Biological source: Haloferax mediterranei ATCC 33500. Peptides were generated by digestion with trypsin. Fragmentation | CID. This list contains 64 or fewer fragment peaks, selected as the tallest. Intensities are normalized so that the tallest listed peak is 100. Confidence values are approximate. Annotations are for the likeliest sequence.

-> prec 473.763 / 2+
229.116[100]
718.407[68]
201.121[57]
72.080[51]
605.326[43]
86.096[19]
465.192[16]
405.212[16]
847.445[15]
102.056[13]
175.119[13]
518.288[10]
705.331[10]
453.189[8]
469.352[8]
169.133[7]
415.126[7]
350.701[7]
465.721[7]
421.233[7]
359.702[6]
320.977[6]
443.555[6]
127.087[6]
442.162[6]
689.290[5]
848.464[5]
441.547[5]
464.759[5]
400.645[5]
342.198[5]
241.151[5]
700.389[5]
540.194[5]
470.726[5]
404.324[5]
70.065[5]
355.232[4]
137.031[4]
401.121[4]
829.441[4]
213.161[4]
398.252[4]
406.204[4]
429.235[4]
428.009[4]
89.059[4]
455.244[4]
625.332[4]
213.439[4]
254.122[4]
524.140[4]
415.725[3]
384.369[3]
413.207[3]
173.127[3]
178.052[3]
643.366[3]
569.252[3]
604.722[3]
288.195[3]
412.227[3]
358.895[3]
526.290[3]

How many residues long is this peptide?
Number of residues: 8.

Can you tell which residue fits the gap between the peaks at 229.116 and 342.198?
The step is 113.082; leucine or isoleucine (L/I) has residue mass 113.084 and matches it.

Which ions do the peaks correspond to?
y1 +R at 175.119, y3 +TE at 405.212, y4 +L at 518.288, y5 +S at 605.326, y6 +L at 718.407, y6++ at 359.702, y7 +E at 847.445, b2 +VE at 229.116, b3 +L at 342.198, b4 +S at 429.235, b6 +LT at 643.366, y6-H2O at 700.389, y6-H2O++ at 350.701, y7-H2O at 829.441, a2 at 201.121, p-H2O++ at 464.759, immonium V at 72.080, immonium L/I at 86.096, immonium E at 102.056

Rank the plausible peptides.
* VELSLTER, probability 0.99